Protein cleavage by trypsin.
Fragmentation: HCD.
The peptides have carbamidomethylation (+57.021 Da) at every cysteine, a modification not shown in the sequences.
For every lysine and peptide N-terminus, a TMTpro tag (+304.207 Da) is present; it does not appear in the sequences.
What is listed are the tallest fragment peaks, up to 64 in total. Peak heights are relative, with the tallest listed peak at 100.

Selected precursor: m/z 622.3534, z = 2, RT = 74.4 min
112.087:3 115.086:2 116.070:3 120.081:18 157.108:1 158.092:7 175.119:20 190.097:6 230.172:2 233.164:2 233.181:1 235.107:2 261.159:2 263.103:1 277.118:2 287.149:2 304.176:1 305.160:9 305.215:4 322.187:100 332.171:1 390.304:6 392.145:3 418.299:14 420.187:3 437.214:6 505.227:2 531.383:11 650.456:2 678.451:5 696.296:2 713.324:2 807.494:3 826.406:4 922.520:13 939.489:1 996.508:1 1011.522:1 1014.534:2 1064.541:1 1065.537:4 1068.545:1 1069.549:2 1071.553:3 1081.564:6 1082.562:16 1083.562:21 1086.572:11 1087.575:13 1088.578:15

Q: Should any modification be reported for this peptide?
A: No, none to report.

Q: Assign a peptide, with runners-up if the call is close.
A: ILFEDFR
Est. probability: 0.99

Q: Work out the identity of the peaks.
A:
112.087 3 immonium R-NH3
115.086 2 ?
116.070 3 ?
120.081 18 immonium F
157.108 1 y(1)-H2O
158.092 7 y(1)-NH3
175.119 20 y(1)
190.097 6 ?
230.172 2 ?
233.164 2 internal LF-CO
233.181 1 ?
235.107 2 internal DF-CO
261.159 2 internal LF
263.103 1 internal DF
277.118 2 internal FE
287.149 2 ?
304.176 1 y(2)-H2O
305.160 9 y(2)-NH3
305.215 4 tag ion
322.187 100 y(2)
332.171 1 ?
390.304 6 a(1)
392.145 3 internal FED
418.299 14 b(1)
420.187 3 y(3)-NH3
437.214 6 y(3)
505.227 2 internal LFED
531.383 11 b(2)
650.456 2 a(3)
678.451 5 b(3)
696.296 2 y(5)-NH3
713.324 2 y(5)
807.494 3 b(4)
826.406 4 y(6)
922.520 13 b(5)
939.489 1 ?
996.508 1 ?
1011.522 1 ?
1014.534 2 ?
1064.541 1 ?
1065.537 4 ?
1068.545 1 ?
1069.549 2 ?
1071.553 3 ?
1081.564 6 ?
1082.562 16 ?
1083.562 21 ?
1086.572 11 ?
1087.575 13 ?
1088.578 15 ?

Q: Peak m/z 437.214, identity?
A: m/z 437.214 is labelled y(3), which refers to the last 3 residues (DFR), charge 1+.

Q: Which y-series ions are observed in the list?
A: y1, y2, y3, y5 and y6.

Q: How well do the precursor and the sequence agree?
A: Taking 622.3539 as the calculated m/z, the error equals -0.9 ppm.